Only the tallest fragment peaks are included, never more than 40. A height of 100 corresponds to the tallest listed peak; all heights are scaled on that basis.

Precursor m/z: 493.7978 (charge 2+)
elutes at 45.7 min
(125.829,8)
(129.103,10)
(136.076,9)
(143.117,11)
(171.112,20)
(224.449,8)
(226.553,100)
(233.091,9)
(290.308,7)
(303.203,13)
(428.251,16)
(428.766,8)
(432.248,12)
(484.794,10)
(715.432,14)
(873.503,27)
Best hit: IGTGIIEGVK [very strong, 99%]
Mods: none
Chemical formula: C44H79N11O14
Monoisotopic mass: 985.5808 Da
Error: +0.3 ppm
Matched intensity: 47%
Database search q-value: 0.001
Protein's organism: Fervidobacterium gondwanense
Precursor neutral mass: 985.581 Da
Peak labels: [(303.203, "y3"), (432.248, "y4"), (715.432, "y7"), (873.503, "y9"), (171.112, "b2"), (129.103, "y1-H2O"), (428.251, "y9-H2O^2"), (143.117, "a2"), (484.794, "precursor-H2O^2")]

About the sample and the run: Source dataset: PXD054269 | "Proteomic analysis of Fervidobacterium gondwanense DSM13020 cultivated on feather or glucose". The sample was prepared from Fervidobacterium gondwanense DSM 13020. Experimental condition: strain: DSM 13020; genome: CP126501. Proteolysis was carried out with trypsin. Instrument for these spectra: Orbitrap Exploris 480.